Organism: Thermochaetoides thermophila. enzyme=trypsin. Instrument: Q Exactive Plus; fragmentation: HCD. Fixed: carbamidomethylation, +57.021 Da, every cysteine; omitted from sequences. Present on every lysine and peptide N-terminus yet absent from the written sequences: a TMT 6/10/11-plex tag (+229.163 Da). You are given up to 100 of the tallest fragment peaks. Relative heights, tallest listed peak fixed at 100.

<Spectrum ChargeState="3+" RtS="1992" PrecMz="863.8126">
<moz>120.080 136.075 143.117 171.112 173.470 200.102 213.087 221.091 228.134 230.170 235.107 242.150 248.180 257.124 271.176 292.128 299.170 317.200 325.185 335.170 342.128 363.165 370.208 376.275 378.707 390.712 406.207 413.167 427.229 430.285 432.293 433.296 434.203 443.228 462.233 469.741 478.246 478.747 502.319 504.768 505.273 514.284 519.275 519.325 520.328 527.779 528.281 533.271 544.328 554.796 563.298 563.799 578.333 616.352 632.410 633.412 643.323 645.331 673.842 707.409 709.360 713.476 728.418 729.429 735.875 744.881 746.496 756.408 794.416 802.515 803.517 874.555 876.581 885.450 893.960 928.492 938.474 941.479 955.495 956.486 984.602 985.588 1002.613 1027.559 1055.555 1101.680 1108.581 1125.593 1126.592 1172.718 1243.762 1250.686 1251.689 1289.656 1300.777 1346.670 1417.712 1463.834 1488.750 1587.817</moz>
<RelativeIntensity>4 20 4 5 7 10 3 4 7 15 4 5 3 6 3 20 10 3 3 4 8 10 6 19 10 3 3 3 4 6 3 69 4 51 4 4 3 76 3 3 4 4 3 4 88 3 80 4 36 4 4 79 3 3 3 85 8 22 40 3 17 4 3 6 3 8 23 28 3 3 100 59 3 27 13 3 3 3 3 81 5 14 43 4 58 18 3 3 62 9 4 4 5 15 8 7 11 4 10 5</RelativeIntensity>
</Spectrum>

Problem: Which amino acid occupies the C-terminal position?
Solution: Lysine, K.

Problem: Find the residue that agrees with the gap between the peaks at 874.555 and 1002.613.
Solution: The gap equals 128.058 and corresponds to glutamine (Q), which has a residue mass of 128.059.

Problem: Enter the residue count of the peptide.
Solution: 22 amino acid residues.

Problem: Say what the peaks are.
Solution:
  136.075 immonium Y
  143.117 int. AV-28
  171.112 int. AV
  200.102 int. QA
  213.087 int. PD
  221.091 int. YG
  228.134 int. IN
  230.170 cleaved tag
  235.107 int. AY
  242.150 int. AVA
  257.124 int. QAG
  292.128 int. AYG
  299.170 int. AVQ
  317.200 b1
  325.185 int. INP
  342.128 int. PDE
  363.165 int. AYGA
  370.208 int. AAVQ
  376.275 y1
  413.167 int. PDEA
  430.285 b2
  433.296 y2
  502.319 y3-18
  520.328 y3
  544.328 b3
  633.412 y4
  746.496 y5
  756.408 b5
  803.517 y6
  874.555 y7
  885.450 b6
  928.492 a7
  938.474 b7-18
  956.486 b7
  984.602 y8-18
  985.588 y8-17
  1002.613 y8
  1027.559 a8
  1055.555 b8
  1101.680 y9
  1108.581 b9-18
  1126.592 b9
  1172.718 y10
  1243.762 y11
  1289.656 b10
  1300.777 y12
  1346.670 b11
  1417.712 b12
  1463.834 y13
  1488.750 b13
  1587.817 b14

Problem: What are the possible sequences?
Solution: SINPDEAVAYGAAVQAGILSGK
Confidence in the match: near certain
Next best: none

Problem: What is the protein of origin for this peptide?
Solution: Ribosome-associated molecular chaperone SSB1 (SSB1, G0SCU5, Chaetomium thermophilum), residues 366 to 387.

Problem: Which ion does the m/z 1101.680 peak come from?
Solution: That peak, m/z 1101.680, is y9: the last 9 residues (VQAGILSGK), charge 1+.

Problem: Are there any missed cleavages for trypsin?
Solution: No site was missed.

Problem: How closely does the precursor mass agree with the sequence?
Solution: Expected m/z 863.8145; deviation -2.2 ppm.